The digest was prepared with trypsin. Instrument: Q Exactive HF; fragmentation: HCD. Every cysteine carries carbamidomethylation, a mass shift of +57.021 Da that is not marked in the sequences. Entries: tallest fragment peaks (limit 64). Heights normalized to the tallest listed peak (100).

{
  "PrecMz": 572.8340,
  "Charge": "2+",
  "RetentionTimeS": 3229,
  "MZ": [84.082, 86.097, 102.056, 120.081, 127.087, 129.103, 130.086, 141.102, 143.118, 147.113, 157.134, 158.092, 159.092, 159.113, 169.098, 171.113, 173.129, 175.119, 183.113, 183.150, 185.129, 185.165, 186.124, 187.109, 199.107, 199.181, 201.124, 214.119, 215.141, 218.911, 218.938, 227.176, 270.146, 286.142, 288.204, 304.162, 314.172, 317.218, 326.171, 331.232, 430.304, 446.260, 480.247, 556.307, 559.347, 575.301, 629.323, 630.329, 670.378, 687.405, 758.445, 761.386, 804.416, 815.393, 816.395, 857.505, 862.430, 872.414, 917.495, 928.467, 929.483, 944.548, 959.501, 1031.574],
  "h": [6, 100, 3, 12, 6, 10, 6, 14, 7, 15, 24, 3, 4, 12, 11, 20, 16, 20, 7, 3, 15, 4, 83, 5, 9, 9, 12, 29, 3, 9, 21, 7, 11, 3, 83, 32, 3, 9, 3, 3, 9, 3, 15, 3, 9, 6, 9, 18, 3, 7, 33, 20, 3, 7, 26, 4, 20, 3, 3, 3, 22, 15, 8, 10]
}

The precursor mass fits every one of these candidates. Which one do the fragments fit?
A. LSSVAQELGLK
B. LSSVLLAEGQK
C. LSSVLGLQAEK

A - LSSVAQELGLK. Number of matched b and y ions: 10 for A, 6 for B and 6 for C.

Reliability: confident, 99%
Annotated peaks: {"y1+": 147.113, "y3+": 317.218, "y4+": 430.304, "y5+": 559.347, "y6+": 687.405, "y7+": 758.445, "y8+": 857.505, "y9+": 944.548, "y10+": 1031.574, "b2+": 201.124, "y1-H2O+": 129.103, "y1-NH3+": 130.086, "y6-NH3+": 670.378, "b2-H2O+": 183.113, "b3-H2O+": 270.146, "a2+": 173.129, "K-NH3 immonium": 84.082, "L/I immonium": 86.097, "E immonium": 102.056}
Probable second peptide in the scan: LAPTWEDLAK/2 at m/z 572.30, with b2+ 185.129, y3+ 331.232, y4+ 446.260, y5+ 575.301, y6+ 761.386, y7+ 862.430